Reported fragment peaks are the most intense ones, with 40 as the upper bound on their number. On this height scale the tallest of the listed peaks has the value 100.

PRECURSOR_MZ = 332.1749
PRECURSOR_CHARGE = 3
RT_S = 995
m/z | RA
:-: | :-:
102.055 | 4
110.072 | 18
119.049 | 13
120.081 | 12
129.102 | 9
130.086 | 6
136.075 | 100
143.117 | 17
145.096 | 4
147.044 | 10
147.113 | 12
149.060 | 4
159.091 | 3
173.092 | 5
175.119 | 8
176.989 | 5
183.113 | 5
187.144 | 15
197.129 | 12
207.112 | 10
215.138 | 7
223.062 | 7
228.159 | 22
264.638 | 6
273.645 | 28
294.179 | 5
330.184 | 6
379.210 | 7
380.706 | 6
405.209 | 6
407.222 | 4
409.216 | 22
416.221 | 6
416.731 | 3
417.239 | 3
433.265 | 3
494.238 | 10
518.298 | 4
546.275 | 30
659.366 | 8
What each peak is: 175.119: y1 | 409.216: y3 | 546.275: y4 | 273.645: y4(2+) | 659.366: y5 | 330.184: y5(2+) | 380.706: y6(2+) | 416.221: y7(2+) | 264.638: y4-18(2+) | 407.222: y7-18(2+) | 207.112: a2 | 145.096: internal-AT-28 | 173.092: internal-AT | 187.144: internal-TI-28 | 197.129: internal-TI-18 | 215.138: internal-TI | 110.072: immonium H | 120.081: immonium F | 136.075: immonium Y
Suggested sequence: YATIHSFR (almost certain, 99%)
Modifications: none; Calculated monoisotopic mass: 993.5032 Da; Error: -0.3 ppm; Matched intensity: 66%; Bonds covered: 6 of 7; Neutral mass: 993.503 Da; Order taken from the database: S6-F7

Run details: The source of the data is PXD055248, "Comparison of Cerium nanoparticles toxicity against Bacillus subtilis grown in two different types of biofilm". This one is from Bacillus subtilis. Cell pellets lysed in urea/CTAB buffer, proteins embedded in photopolymerised polyacrylamide plugs, reduced, alkylated, in-gel trypsin digestion; nanoLC C18 (nanoACQUITY) coupled to Q Exactive Plus, positive mode, top-10 data-dependent HCD. The sample: strain: NCIB3610. Peptides were produced with trypsin as the protease.